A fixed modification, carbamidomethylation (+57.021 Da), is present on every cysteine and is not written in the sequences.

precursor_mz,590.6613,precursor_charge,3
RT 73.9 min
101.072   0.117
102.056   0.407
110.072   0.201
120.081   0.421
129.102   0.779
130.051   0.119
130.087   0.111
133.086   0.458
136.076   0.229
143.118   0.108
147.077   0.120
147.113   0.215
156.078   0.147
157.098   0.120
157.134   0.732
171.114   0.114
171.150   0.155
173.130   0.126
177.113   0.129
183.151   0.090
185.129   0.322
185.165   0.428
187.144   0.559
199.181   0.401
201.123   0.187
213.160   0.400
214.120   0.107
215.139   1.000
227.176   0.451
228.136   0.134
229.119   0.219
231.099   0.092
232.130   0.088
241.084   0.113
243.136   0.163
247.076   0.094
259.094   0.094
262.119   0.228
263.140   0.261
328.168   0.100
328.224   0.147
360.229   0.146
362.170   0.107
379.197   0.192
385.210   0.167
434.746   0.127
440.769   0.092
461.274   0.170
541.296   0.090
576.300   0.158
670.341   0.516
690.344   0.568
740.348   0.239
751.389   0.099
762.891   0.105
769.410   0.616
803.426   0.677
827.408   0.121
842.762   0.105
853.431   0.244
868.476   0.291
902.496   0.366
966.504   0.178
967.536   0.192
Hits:
1. KDSPLEVVVINDTGGVK (confidence 99%)
Calculated monoisotopic mass: 1768.9571 Da
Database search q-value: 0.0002
Protein match: Glyceraldehyde-3-phosphate dehydrogenase (AXG93_4577s1050, A0A176W4W7)
Position in protein: 91-107
Protein's organism: Marchantia polymorpha
Neutral mass: 1768.962 Da
Stretches of unproven order: K1-L5
Matched peaks: 147.11 [y1], 360.23 [y4], 461.27 [y5], 576.30 [y6], 690.34 [y7], 803.43 [y8], 902.50 [y9], 541.30 [b5], 670.34 [b6], 769.41 [b7], 385.21 [b7++], 868.48 [b8], 434.75 [b8++], 967.54 [b9], 762.89 [b15++], 129.10 [y1-H2O], 130.09 [y1-NH3], 751.39 [b7-H2O], 214.12 [internal GGV], 102.06 [imm(E)]

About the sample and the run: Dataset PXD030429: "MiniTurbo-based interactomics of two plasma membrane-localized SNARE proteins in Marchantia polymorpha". In terms of species, the sample is from Marchantia polymorpha. The digesting enzyme was trypsin. The instrument was Q Exactive, and the fragmentation method was HCD.